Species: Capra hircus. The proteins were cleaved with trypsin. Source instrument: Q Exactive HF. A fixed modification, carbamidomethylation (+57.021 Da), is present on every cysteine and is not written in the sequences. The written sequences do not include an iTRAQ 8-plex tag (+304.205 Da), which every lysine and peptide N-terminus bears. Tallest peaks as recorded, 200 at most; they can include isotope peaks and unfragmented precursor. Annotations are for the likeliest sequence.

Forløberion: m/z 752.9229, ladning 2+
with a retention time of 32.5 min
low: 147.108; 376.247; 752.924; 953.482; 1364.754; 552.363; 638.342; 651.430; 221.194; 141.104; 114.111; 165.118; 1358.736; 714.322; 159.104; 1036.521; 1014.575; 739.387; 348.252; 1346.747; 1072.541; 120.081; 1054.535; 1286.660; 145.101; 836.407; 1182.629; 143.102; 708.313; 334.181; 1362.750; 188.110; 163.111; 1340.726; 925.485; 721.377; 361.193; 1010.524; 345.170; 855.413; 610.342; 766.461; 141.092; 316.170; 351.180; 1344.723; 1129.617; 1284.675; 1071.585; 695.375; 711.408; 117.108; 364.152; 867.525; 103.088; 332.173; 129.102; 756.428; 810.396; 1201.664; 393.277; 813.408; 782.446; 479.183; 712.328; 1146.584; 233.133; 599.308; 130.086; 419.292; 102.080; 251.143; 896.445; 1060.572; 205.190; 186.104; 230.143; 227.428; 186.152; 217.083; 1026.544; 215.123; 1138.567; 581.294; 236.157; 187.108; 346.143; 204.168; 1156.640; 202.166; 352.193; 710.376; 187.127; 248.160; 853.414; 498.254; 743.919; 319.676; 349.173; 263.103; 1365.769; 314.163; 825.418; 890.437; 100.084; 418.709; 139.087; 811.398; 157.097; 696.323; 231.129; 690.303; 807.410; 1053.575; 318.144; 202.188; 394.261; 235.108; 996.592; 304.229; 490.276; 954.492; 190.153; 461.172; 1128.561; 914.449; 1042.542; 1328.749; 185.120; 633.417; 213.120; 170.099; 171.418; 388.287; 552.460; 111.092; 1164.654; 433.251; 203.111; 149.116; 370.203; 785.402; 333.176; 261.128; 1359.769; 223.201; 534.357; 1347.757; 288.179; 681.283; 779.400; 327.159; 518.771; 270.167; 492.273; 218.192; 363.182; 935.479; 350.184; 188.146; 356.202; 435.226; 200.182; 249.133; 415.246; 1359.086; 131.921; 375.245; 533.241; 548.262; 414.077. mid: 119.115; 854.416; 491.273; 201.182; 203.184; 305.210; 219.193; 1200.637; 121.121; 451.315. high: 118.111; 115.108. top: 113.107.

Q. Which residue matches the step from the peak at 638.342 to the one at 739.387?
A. It works out to 101.045, which fits threonine (T) (residue mass 101.048).

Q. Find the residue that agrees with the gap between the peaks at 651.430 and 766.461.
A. With a residue mass of 115.027, aspartate (D) matches the gap of 115.031.

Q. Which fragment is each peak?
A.
451.32	y1 +K
552.36	y2 +T
651.43	y3 +V
766.46	y4 +D
1014.58	y6 +FT
376.25	b1 +A
491.27	b2 +D
638.34	b3 +F
739.39	b4 +T
854.42	b5 +D
953.48	b6 +V
1054.54	b7 +T
534.36	y2-H2O
633.42	y3-H2O
721.38	b4-H2O
836.41	b5-H2O
935.48	b6-H2O
1036.52	b7-H2O
348.25	a1
610.34	a3
925.49	a6
743.92	precursor-H2O^2+
752.92	precursor^2+
364.15	DFT internal
305.21	cleaved tag
113.11	tag reporter
114.11	tag reporter
115.11	tag reporter
117.11	tag reporter
118.11	tag reporter
119.12	tag reporter
121.12	tag reporter
492.27	b2 iso1
855.41	b5 iso1
954.49	b6 iso1

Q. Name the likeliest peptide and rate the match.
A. ADFTDVTK (0.99)

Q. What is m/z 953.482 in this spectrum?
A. The identity of the m/z 953.482 peak is b6: the first 6 residues (ADFTDV), charge 1+.

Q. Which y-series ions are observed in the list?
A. y1, y2, y3, y4 and y6.

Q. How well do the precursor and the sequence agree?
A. Referenced to the computed m/z of 752.9270, the error is -5.4 ppm.

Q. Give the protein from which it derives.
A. Albumin (B3VHM9), residues 225 to 232 (shared; other genes: 1).